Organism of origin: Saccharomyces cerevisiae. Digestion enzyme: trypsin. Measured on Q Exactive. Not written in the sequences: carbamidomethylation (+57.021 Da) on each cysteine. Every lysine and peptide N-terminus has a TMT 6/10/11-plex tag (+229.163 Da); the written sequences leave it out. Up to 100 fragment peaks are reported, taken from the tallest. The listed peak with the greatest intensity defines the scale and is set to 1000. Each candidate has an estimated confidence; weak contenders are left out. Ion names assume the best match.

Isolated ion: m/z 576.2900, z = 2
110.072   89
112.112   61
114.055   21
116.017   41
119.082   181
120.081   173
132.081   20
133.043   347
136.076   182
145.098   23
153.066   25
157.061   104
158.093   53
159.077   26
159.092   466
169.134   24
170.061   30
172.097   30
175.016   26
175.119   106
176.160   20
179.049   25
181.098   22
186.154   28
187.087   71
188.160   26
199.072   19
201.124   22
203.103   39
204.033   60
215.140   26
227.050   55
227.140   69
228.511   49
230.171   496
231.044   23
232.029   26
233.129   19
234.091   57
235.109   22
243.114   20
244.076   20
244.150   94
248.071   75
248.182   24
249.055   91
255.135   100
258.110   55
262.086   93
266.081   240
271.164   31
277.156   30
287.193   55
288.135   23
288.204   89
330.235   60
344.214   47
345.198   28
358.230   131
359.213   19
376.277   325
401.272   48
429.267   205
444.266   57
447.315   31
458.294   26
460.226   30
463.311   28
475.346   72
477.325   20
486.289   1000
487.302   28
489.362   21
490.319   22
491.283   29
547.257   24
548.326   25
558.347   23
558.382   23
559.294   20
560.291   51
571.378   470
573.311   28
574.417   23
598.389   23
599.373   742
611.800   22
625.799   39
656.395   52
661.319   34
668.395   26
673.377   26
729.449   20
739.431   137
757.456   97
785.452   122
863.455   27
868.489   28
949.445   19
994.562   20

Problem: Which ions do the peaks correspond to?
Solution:
y2+ +CS	266.08
b1+ +G	287.19
b2+ +A	358.23
b3+ +A	429.27
b4+ +G	486.29
b5+ +I	599.37
b6+ +W	785.45
y2-H2O+	248.07
b7-H2O+	868.49
a2+	330.24
a3+	401.27
a4+	458.29
a5+	571.38
a6+	757.46
Imm-C(cam)	133.04
Imm-W	159.09
intact tag	230.17

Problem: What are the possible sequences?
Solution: GAAGIWTCS 99%

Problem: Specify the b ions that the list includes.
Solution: b1, b2, b3, b4, b5 and b6.